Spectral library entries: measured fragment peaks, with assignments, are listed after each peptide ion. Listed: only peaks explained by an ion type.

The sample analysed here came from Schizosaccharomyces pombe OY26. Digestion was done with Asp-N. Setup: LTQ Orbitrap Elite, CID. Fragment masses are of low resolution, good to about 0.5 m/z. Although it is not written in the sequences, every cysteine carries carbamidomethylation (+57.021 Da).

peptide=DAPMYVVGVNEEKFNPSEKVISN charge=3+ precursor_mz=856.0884
1) 560.4:55 = y5
2) 578.2:51 = b5
3) 677.3:65 = b6
4) 776.4:124 = y7 or b7
5) 783.2:121 = b21(3+)
6) 794.4:999 = y21(3+)
7) 873.5:244 = y8
8) 874.4:102 = y8 iso1
9) 895.9:206 = b16(2+) or y16(2+)
10) 932.4:91 = b9
11) 945.8:393 = y17(2+)
12) 987.5:71 = y9
13) 1076.7:280 = y19(2+)
Conf.: 0.99

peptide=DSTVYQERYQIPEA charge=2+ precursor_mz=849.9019
1) 316.1:370 = y3
2) 429.3:44 = y4
3) 720.3:42 = y6
4) 792.2:81 = y13(2+)
5) 979.4:74 = b8
6) 980.6:24 = b8 iso1
7) 1005.4:41 = y8
8) 1142.5:27 = b9
9) 1270.6:106 = b10
10) 1271.6:41 = b10 iso1
11) 1296.6:33 = y10
12) 1383.7:999 = b11
13) 1384.7:601 = b11 iso1
Conf.: 0.99

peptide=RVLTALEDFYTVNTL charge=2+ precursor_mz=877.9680
1) 329.2:228 = y3-18
2) 347.1:85 = y3
3) 428.4:69 = y4-18
4) 529.4:81 = y5-18
5) 541.4:69 = b5
6) 654.6:243 = b6
7) 762.1:108 = b13(2+)
8) 783.6:285 = b7
9) 784.6:95 = b7 iso1
10) 812.9:999 = b14(2+)
11) 839.5:90 = y7-18
12) 898.5:212 = b8
13) 899.6:142 = b8 iso1
14) 954.6:73 = y8-18
15) 1045.6:422 = b9
16) 1046.6:197 = b9 iso1
17) 1208.7:441 = b10
18) 1209.7:346 = b10 iso1
19) 1291.7:104 = b11-18
20) 1309.7:261 = b11
21) 1310.7:163 = b11 iso1
22) 1408.8:710 = b12
23) 1409.8:633 = b12 iso1
Conf.: 0.99

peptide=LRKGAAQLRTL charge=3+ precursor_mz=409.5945
1) 263.8:126 = b5(2+)
2) 270.2:110 = b2
3) 299.4:203 = b6(2+)
4) 479.5:114 = y9(2+)
5) 502.3:999 = y4
6) 503.4:323 = y4 iso1
7) 526.3:251 = b5
8) 597.5:113 = b6
9) 630.5:364 = y5
10) 631.4:106 = y5 iso1
Conf.: 0.99

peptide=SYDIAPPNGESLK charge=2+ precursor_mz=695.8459
1) 223.0:34 = a2
2) 251.0:24 = b2
3) 366.1:139 = b3
4) 367.1:10 = b3 iso1
5) 421.2:35 = y8(2+)
6) 451.1:38 = a4
7) 461.1:38 = b4-18
8) 479.2:58 = b4
9) 522.2:67 = a5
10) 532.2:121 = b5-18
11) 550.2:220 = b5
12) 551.2:34 = b5 iso1
13) 824.5:27 = y8-17
14) 841.4:999 = y8
15) 842.4:207 = y8 iso1
16) 912.4:233 = y9
17) 913.6:42 = y9 iso1
18) 1025.5:28 = y10
19) 1140.5:28 = y11
Conf.: 0.99

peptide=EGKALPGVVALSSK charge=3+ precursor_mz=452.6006
1) 234.2:98 = y2
2) 302.6:604 = y6(2+)
3) 321.1:251 = y3
4) 352.3:68 = y7(2+)
5) 367.8:393 = b8-18(2+)
6) 376.7:249 = b8(2+)
7) 416.2:115 = y4-18
8) 417.2:413 = b9-18(2+) or y4-17
9) 426.3:133 = b9(2+)
10) 481.3:118 = b5-18
11) 499.2:176 = b5
12) 505.3:999 = y5
13) 506.2:214 = y5 iso1
14) 509.4:140 = b11-18(2+)
15) 518.3:52 = b11(2+)
16) 552.9:87 = b12-18(2+)
17) 604.3:958 = y6
18) 635.3:394 = b7-18
19) 636.3:116 = b7-18 iso1
20) 653.3:55 = b7
21) 703.4:38 = y7
22) 734.4:601 = b8-18
23) 735.4:162 = b8-18 iso1
24) 752.4:257 = b8
25) 753.6:79 = b8 iso1
26) 760.3:51 = y8
27) 833.4:84 = b9-18
Conf.: 0.99